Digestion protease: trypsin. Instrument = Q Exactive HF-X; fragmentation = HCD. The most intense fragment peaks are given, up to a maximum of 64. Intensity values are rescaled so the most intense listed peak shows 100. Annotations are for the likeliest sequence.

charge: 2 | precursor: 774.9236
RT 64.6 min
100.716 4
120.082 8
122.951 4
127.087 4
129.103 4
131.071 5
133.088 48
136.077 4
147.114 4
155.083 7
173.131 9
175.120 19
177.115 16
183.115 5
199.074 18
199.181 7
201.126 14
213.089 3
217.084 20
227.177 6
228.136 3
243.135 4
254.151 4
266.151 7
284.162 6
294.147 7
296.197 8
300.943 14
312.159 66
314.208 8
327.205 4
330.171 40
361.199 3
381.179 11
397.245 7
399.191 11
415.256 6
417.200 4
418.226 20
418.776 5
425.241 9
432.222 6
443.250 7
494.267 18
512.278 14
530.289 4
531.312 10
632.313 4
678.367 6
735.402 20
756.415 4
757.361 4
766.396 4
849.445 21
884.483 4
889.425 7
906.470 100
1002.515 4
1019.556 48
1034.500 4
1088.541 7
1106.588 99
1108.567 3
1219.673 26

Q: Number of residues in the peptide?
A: Length: 14 residues.

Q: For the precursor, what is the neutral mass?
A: That works out to 1547.833 Da: (m/z − 1.00728) × 2.

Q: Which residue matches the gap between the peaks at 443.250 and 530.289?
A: For a gap of 87.039, the match is serine (S), with residue mass 87.032.

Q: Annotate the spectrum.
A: {"175.120": "y1", "361.199": "y2", "418.226": "y3", "531.312": "y4", "735.402": "y6", "849.445": "y7", "906.470": "y8", "1019.556": "y9", "1106.588": "y10", "1219.673": "y11", "217.084": "b2", "330.171": "b3", "443.250": "b4", "530.289": "b5", "199.074": "b2-H2O", "312.159": "b3-H2O", "425.241": "b4-H2O", "512.278": "b5-H2O", "173.131": "int. SL-CO", "183.115": "int. SL-H2O", "199.181": "int. LL-CO", "201.126": "int. SL", "227.177": "int. LL", "314.208": "int. SLL", "120.082": "Imm-F"}

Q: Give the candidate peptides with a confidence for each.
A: ESLLSLGNGFLGWR [99%]